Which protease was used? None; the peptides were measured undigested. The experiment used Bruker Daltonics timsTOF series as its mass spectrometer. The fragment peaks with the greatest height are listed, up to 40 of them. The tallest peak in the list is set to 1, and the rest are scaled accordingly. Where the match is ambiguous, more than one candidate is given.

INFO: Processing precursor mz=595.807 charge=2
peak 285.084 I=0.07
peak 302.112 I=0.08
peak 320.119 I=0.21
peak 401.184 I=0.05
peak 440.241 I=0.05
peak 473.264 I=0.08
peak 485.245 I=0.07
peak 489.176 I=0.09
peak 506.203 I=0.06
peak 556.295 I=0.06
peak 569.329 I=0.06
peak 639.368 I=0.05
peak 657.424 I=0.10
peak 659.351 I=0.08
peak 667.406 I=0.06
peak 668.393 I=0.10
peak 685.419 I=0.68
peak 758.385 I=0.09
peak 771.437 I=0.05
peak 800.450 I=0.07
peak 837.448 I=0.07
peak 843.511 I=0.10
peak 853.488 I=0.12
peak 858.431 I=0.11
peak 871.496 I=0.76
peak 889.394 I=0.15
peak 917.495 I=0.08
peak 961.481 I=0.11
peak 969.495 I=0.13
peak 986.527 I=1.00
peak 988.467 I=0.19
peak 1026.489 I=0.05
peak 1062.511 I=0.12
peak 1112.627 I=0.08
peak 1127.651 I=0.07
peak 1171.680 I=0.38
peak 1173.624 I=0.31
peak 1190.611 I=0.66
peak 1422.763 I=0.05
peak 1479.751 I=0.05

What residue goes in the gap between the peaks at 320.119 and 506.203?
The observed gap, 186.084, agrees with the residue mass of tryptophan (W), 186.079.

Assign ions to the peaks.
y_2-H2O 302.112, y_2 320.119, internal VWD 401.184, b_4 473.264, b_8-NH3²⁺ 485.245, y_3 506.203, b_5-NH3 569.329, a_6 657.424, b_6-H2O 667.406, b_6-NH3 668.393, b_6 685.419, a_7 843.511, b_7-H2O 853.488, b_7 871.496, y_7 961.481, b_8-NH3 969.495, b_8 986.527, y_8 1062.511, p 1190.611

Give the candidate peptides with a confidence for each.
KTKDLVWDW (confidence 0.98)

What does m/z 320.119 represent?
The ion observed at m/z 320.119 is y_2. It represents the last 2 residues (DW), charge 1+.